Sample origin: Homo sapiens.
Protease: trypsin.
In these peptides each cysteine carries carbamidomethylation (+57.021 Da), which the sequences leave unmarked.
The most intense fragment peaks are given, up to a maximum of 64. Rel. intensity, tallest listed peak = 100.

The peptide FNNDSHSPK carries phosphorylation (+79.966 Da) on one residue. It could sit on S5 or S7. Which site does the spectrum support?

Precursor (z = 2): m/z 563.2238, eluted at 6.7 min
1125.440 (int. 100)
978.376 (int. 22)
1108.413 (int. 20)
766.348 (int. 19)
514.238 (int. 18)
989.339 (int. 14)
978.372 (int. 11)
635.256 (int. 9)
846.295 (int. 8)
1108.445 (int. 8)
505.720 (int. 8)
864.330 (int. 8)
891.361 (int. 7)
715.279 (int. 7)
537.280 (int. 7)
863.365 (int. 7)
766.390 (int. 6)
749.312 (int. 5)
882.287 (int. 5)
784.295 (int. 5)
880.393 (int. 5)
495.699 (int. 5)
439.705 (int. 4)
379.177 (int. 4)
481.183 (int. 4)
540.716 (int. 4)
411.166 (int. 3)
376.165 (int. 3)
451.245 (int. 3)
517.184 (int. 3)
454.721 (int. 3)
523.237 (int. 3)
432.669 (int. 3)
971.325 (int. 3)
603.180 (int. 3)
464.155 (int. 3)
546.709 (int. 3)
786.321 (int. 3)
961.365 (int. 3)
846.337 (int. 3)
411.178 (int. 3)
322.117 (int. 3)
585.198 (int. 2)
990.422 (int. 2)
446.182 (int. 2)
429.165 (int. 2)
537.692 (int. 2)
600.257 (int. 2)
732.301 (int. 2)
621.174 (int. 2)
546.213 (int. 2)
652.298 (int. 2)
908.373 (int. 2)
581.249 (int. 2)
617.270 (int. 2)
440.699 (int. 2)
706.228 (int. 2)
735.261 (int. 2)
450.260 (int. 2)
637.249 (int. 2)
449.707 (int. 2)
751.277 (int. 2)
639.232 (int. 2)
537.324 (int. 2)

The ion evidence from y3+ at 411.166 and b6+ at 715.279 matches a modified S7 and not a modification on S5. The site is S7, and the peptide is written FNNDSHS[Phospho]PK.

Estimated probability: 0.99
Interpreted peaks: {"y3+ +S[Phospho]PK": 411.166, "y5+ +SH": 635.256, "y7+ +ND": 864.330, "y7++": 432.669, "y8+ +N": 978.372, "b3+ +FNN": 376.165, "b6+ +DSH": 715.279, "b7+ +S[Phospho]": 882.287, "y5-H3PO4+": 537.280, "y6-H3PO4+": 652.298, "y7-H3PO4+": 766.348, "y8-H3PO4+": 880.393, "y8-H3PO4++": 440.699, "y8-NH3++": 481.183, "b7-H3PO4+": 784.295, "p-H3PO4++": 514.238, "p+": 1125.440}